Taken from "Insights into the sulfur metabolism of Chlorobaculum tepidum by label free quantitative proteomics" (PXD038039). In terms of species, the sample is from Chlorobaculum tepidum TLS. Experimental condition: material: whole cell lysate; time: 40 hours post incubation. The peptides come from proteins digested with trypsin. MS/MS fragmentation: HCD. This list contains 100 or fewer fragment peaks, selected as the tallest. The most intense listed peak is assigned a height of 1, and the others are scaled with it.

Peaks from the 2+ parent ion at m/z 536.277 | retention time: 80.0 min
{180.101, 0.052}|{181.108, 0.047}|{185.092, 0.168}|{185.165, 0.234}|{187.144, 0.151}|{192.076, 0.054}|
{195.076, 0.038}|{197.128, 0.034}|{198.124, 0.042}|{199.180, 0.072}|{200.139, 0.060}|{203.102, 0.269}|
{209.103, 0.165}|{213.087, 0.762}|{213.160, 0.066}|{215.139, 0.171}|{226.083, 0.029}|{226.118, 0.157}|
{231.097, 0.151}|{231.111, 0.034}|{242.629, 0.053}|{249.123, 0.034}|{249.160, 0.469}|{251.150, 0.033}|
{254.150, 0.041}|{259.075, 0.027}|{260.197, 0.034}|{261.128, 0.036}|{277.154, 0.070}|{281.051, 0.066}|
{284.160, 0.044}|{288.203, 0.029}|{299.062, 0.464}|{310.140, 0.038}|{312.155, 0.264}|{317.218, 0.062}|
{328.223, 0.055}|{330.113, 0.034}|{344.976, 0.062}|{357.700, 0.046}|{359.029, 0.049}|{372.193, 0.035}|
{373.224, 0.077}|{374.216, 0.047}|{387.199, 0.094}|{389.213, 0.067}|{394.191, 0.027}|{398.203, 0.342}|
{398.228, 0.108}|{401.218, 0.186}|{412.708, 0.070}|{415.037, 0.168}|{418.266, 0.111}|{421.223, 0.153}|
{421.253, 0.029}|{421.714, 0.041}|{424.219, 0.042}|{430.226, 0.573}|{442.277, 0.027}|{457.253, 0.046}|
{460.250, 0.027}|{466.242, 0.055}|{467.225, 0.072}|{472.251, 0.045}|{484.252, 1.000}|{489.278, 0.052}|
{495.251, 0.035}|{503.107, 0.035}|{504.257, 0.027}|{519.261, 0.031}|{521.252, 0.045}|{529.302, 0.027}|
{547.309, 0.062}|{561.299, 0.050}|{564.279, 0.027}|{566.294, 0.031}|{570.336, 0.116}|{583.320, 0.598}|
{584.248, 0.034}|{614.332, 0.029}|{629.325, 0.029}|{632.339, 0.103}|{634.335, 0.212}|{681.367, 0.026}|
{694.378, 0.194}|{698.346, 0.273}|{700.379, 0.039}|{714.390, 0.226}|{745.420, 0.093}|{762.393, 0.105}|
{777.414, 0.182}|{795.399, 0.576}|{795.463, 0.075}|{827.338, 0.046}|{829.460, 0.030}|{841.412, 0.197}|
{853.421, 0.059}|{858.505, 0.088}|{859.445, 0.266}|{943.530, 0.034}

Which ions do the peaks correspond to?
y3 (387.199), y4 (484.252), y4^2 (242.629), y5 (583.320), y6 (698.346), y7 (795.399), y7^2 (398.203), b2 (277.154), y4-H2O (466.242), y4-NH3 (467.225), y5-NH3 (566.294), a2 (249.160), internal-PPD (310.140), internal-PDV (312.155)

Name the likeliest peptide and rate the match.
YLPDVPPDR, probability 0.99
Another precursor seems to contribute: TLIIATGANAK (2+, m/z 536.82): b2 (215.139), b3 (328.223), y5 (460.250), y6 (561.299), y7 (632.339), y8 (745.420), y9 (858.505)